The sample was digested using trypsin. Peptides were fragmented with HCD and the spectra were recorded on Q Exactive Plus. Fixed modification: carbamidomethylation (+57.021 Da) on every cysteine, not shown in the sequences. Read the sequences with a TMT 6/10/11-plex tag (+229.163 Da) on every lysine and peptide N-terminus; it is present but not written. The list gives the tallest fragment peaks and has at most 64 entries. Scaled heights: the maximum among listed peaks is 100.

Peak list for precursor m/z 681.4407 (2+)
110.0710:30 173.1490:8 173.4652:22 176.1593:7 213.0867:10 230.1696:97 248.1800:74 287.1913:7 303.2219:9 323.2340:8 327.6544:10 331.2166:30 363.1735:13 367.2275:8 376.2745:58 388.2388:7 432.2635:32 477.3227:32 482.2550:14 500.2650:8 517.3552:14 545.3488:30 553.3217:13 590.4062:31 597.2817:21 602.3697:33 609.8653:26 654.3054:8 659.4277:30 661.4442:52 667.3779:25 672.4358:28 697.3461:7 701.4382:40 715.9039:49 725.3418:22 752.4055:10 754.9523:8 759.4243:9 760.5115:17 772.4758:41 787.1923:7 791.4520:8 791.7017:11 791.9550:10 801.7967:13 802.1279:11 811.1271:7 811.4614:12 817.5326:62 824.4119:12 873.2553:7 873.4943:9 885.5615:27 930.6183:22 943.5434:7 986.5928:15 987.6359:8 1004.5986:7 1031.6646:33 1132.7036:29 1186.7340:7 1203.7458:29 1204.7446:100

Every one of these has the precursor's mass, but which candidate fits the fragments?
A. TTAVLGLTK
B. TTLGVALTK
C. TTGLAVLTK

Result: B, TTLGVALTK.

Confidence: 99%
Interpreted peaks: 376.2745 -> y1, 477.3227 -> y2, 590.4062 -> y3, 661.4442 -> y4, 760.5115 -> y5, 817.5326 -> y6, 930.6183 -> y7, 1031.6646 -> y8, 331.2166 -> b1, 432.2635 -> b2, 545.3488 -> b3, 602.3697 -> b4, 701.4382 -> b5, 772.4758 -> b6, 885.5615 -> b7, 303.2219 -> a1, 517.3552 -> a3, 672.4358 -> parent-H2O++, 230.1696 -> whole tag